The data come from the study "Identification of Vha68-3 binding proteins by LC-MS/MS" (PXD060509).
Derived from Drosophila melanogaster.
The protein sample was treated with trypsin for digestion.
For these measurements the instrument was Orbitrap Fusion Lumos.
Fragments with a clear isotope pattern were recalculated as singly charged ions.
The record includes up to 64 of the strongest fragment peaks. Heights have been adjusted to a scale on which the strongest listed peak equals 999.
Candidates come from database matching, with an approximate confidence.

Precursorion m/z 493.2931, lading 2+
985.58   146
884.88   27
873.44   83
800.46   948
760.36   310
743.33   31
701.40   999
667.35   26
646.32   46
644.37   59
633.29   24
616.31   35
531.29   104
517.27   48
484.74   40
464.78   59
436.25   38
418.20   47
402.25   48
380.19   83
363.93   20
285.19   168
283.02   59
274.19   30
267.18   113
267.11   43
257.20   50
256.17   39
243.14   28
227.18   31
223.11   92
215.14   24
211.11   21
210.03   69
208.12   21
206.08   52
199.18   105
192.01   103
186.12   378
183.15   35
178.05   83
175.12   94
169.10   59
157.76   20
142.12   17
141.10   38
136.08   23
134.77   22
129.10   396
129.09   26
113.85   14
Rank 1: GKVGLENIR
Estimated confidence: almost certain, 99%
PTMs: none | Calculated monoisotopic mass: 984.5716 Da | Precursor error: +0.0 ppm | Matched intensity: 60% | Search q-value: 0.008 | Neutral mass: 984.572 Da
Ion assignments:
985.58   146 parent
884.88   27 ?
873.44   83 ?
800.46   948 y7
760.36   310 ?
743.33   31 ?
701.40   999 y6
667.35   26 ?
646.32   46 ?
644.37   59 y5
633.29   24 ?
616.31   35 ?
531.29   104 y4
517.27   48 ?
484.74   40 ?
464.78   59 y8++
436.25   38 ?
418.20   47 ?
402.25   48 y3
380.19   83 ?
363.93   20 ?
285.19   168 b3
283.02   59 ?
274.19   30 ?
267.18   113 b3-H2O
267.11   43 ?
257.20   50 a3
256.17   39 ?
243.14   28 int(LE)
227.18   31 ?
223.11   92 ?
215.14   24 int(LE-CO)
211.11   21 ?
210.03   69 ?
208.12   21 ?
206.08   52 ?
199.18   105 ?
192.01   103 ?
186.12   378 b2
183.15   35 ?
178.05   83 ?
175.12   94 y1
169.10   59 b2-NH3
157.76   20 ?
142.12   17 ?
141.10   38 ?
136.08   23 ?
134.77   22 ?
129.10   396 ?
129.09   26 ?
113.85   14 ?